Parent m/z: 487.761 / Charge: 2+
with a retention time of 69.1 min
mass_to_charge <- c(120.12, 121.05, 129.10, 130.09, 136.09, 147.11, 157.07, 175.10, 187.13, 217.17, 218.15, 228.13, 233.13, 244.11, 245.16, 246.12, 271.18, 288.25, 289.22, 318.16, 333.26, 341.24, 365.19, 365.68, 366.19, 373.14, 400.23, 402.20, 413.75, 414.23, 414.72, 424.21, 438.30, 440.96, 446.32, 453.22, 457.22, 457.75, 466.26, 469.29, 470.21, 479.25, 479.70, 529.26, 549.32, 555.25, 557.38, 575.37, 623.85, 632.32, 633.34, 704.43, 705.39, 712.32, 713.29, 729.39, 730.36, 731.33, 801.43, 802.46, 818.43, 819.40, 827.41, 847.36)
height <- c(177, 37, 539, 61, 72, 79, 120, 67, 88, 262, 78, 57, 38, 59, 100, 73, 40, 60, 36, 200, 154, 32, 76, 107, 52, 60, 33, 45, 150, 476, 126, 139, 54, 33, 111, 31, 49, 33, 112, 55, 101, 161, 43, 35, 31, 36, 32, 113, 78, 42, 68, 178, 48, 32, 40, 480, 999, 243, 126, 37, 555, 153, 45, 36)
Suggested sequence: (carb)-INEEISVK
Certainty: 0.90
Chemical formula: C41H71N11O16; Share of listed intensity explained: 37%; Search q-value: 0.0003; Organism: Homo sapiens; Measured neutral mass: 973.507 Da
Marked peaks:
| m/z | ion |
|---|---|
| 147.11 | y1 |
| 333.26 | y3 |
| 446.32 | y4 |
| 575.37 | y5 |
| 288.25 | y5 2+ |
| 704.43 | y6 |
| 818.43 | y7 |
| 157.07 | b1 |
| 271.18 | b2 |
| 400.23 | b3 |
| 529.26 | b4 |
| 729.39 | b6 |
| 557.38 | y5-H2O |
| 801.43 | y7-NH3 |
| 712.32 | b6-NH3 |
| 129.10 | a1 |
| 705.39 | y6 isotope |
| 802.46 | y7-NH3 isotope |
| 819.40 | y7 isotope |

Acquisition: This sample is of Homo sapiens origin. Digestion enzyme: trypsin. Instrument: Orbitrap Fusion Lumos, HCD. The fragment scans are low resolution (about ±0.5 m/z).